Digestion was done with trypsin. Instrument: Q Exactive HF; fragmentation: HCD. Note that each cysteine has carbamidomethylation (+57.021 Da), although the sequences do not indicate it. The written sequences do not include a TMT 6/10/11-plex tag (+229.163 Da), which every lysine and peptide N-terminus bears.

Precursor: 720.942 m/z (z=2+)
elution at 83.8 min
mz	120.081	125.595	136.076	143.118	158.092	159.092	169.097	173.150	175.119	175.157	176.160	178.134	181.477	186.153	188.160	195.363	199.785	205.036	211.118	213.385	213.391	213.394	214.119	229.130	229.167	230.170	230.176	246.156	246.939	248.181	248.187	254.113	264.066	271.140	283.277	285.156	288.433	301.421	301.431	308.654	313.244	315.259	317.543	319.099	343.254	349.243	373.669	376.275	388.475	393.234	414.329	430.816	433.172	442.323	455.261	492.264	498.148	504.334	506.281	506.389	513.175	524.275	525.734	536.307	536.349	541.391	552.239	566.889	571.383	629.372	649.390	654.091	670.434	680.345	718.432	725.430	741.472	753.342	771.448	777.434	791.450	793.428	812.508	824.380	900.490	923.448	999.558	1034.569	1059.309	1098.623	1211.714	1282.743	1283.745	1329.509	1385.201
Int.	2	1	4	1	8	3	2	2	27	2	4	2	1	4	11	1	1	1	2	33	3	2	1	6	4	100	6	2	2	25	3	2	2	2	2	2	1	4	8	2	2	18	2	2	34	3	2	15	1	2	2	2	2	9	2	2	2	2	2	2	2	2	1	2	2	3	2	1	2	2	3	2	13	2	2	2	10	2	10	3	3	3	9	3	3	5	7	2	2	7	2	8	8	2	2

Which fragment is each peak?
158.09 (y1-NH3+), 175.12 (y1+), 229.13 (y2-NH3+), 230.17 (cleaved tag), 246.16 (y2+), 271.14 (GNV internal), 285.16 (LGN internal), 315.26 (a1+), 343.25 (b1+), 414.33 (a2+), 442.32 (b2+), 541.39 (b3+), 629.37 (y6+), 670.43 (b4+), 741.47 (b5+), 771.45 (y8+), 812.51 (b6+), 900.49 (y9+), 999.56 (y10+), 1098.62 (y11+)

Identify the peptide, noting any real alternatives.
* LVVEAALGNVAR	99%

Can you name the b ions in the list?
b1, b2, b3, b4, b5 and b6.

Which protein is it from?
E3 ubiquitin-protein ligase MIB2 (Mib2, Q8R516), residues 444 to 455.

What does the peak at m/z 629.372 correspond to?
At m/z 629.372 the ion is y6+, which denotes the last 6 residues (LGNVAR), charge 1+.